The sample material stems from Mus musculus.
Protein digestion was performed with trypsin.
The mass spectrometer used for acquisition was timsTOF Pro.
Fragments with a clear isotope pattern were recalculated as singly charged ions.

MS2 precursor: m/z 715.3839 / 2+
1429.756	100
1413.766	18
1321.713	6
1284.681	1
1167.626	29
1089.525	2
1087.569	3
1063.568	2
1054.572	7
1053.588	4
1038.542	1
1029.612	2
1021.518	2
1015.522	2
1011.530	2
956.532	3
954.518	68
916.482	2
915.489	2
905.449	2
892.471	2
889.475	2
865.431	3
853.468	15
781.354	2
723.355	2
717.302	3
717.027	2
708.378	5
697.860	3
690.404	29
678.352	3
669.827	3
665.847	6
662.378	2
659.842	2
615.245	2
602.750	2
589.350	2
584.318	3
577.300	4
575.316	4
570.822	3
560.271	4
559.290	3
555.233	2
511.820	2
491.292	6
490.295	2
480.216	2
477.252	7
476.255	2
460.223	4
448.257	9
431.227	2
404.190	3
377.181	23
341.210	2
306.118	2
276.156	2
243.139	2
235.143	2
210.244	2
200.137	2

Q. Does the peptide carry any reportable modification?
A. Yes, specifically hydroxyisobutyrylation on K9.

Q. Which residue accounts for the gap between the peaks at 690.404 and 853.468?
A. The peaks are 163.064 apart, matching tyrosine (Y) with residue mass 163.063.

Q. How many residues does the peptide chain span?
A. The peptide has 11 residues.

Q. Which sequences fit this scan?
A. VYNVTYTVK(hib)EK (0.85)

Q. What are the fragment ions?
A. 235.143 (a2), 276.156 (y2), 377.181 (b3), 448.257 (a4), 476.255 (b4), 490.295 (y3), 559.290 (b5-H2O), 560.271 (b5-NH3), 575.316 (y9-H2O²⁺), 577.300 (b5), 584.318 (y9²⁺), 589.350 (y4), 665.847 (y10²⁺), 690.404 (y5), 853.468 (y6), 954.518 (y7), 1053.588 (y8), 1167.626 (y9), 1429.756 (prec)

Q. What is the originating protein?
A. Filamin-C (Flnc, Q8VHX6), residues 2692 to 2702.

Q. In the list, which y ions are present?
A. y2, y3, y4, y5, y6, y7, y8, y9 and y10.